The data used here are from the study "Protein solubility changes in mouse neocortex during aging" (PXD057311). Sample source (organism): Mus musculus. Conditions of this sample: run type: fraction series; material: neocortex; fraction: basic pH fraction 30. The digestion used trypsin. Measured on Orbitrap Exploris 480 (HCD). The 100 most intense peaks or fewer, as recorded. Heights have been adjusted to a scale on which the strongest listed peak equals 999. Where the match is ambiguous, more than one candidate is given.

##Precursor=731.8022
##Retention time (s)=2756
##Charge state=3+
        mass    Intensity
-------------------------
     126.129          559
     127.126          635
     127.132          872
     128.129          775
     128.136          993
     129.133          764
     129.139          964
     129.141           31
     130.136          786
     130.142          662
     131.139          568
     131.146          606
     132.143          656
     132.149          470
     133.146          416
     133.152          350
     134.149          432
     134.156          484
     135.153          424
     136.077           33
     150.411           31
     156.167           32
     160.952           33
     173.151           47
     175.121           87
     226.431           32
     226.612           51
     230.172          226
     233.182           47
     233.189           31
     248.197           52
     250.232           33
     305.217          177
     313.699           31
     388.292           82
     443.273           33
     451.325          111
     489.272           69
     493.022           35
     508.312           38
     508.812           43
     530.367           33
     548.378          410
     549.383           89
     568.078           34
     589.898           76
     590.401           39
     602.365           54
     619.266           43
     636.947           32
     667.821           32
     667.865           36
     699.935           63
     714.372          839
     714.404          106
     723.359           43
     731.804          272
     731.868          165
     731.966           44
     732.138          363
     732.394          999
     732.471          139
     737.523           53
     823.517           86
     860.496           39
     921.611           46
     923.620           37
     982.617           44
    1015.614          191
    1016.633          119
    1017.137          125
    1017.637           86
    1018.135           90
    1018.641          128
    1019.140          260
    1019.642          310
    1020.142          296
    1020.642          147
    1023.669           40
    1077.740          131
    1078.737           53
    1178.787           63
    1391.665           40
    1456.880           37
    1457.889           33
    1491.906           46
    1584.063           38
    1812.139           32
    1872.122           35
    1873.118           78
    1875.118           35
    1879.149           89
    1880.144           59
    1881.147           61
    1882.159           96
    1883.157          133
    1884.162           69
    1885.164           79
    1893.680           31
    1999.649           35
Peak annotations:
126.129	reporter ion
127.126	reporter ion
127.132	reporter ion
128.129	reporter ion
128.136	reporter ion
129.133	reporter ion
129.139	reporter ion
129.141	reporter ion
130.136	reporter ion
130.142	reporter ion
131.139	reporter ion
131.146	reporter ion
132.143	reporter ion
132.149	reporter ion
133.146	reporter ion
133.152	reporter ion
134.149	reporter ion
134.156	reporter ion
135.153	reporter ion
136.077	immonium Y
305.217	tag ion
451.325	y1
508.312	b3^2+
508.812	b3^2+ M+1
530.367	y2-18
548.378	y2
549.383	y2 M+1
589.898	y5^2+
590.401	y5^2+ M+1
731.804	precursor^3+
732.138	precursor^3+ M+1
732.471	precursor^3+ M+2
737.523	b1
823.517	b6^2+
1015.614	b3
1077.740	y4
1078.737	y4 M+1
1178.787	y5
1456.880	y7
1457.889	y7 M+1
Proposed sequence: [+304.2071]-K[+304.2071]YDTPK[+304.2071]PK[+304.2071] (confidence 98%)
Chemical formula: C77[13C]28H173N15[15N]8O25
Mass error: +7.9 ppm
Intensity explained: 69%